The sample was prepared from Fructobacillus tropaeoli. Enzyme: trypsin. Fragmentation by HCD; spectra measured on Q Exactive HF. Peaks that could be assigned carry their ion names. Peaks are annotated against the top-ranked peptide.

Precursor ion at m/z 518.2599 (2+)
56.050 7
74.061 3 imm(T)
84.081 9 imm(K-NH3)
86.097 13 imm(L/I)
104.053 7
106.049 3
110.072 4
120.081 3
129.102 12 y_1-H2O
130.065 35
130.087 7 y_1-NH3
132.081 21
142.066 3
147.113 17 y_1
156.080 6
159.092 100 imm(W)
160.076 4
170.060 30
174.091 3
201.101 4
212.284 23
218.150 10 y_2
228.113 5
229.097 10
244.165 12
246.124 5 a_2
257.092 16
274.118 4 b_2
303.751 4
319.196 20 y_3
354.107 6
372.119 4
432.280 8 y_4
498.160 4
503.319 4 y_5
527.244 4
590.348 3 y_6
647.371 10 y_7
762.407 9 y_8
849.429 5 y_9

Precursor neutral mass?
That works out to 1034.505 Da: (m/z − 1.00728) × 2.

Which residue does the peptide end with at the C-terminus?
Lysine (K).

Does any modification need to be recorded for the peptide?
Modifications to report: none.

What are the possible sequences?
WSDGSALTAK
Match confidence: confident, 99%
Runners-up: n/a